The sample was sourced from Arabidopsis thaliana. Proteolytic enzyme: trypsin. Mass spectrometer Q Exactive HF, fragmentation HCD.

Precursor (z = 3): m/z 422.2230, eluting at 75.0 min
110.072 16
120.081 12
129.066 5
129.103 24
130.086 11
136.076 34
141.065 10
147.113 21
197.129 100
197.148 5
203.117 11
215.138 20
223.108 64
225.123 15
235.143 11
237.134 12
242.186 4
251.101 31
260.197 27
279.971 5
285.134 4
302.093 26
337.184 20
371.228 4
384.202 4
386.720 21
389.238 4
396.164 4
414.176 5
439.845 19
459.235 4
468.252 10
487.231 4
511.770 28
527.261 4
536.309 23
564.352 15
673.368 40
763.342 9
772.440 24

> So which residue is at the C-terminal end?
Lysine (K)

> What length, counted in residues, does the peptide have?
Its length is 10 residues.

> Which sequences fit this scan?
  ELSYVHFELK (0.99)

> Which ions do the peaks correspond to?
ion	m/z
imm(H)	110.072
imm(F)	120.081
y1-H2O	129.103
y1-NH3	130.086
imm(Y)	136.076
y1	147.113
a2	215.138
internal-SY-CO	223.108
b2-H2O	225.123
internal-VH	237.134
y2-H2O	242.186
internal-SY	251.101
y2	260.197
internal-HF	285.134
y5^2	337.184
y3-H2O	371.228
internal-VHF	384.202
y6^2	386.720
y3	389.238
internal-HFE-H2O	396.164
internal-HFE	414.176
y7^2	468.252
internal-SYVH	487.231
y8^2	511.770
internal-HFEL	527.261
y4	536.309
y5	673.368
y6	772.440

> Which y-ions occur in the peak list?
y1, y2, y3, y4, y5, y6, y7 and y8.

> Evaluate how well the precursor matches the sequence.
The expected m/z is 422.2239, making the error -2.2 ppm.